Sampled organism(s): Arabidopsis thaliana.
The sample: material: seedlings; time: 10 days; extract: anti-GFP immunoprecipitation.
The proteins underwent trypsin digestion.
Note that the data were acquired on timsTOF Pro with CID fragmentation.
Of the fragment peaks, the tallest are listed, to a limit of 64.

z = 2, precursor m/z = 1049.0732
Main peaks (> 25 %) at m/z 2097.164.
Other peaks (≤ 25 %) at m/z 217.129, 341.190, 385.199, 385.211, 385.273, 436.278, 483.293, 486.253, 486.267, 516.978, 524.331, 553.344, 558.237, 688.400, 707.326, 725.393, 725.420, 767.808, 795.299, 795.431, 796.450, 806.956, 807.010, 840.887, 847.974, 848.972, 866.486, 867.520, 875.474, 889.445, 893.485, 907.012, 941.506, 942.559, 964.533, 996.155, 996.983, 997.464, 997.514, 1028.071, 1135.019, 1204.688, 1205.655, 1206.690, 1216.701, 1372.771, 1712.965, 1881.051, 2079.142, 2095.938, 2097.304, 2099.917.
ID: LAKGPGGDVAPVAAPAPAATPAPT
Conf.: 90%
PTMs: none | Formula: C94H153N25O29 | Theoretical neutral mass: 2096.1266 Da | Share of listed intensity explained: 69% | Backbone bonds with an ion: 9 of 23 | Cleavage: one end was not made by the enzyme | Order not fixed by the main ion series: L1-G6, G7-V9, P11-A13, P15-A16, P17-A19, P21-A22, P23-T24
Peak annotations:
| m/z | ion |
|---|---|
| 341.19 | internal PAAT |
| 385.21 | y4 |
| 486.25 | y5 |
| 524.33 | b6 |
| 725.39 | y8 |
| 795.43 | b9 |
| 847.97 | b20-H2O++ |
| 866.49 | b10 |
| 875.47 | y10-H2O |
| 893.49 | y10 |
| 964.53 | y11 |
| 1204.69 | b14 |
| 1372.77 | b16 |
| 1712.97 | b20 |
| 1881.05 | b22 |
| 2097.16 | parent |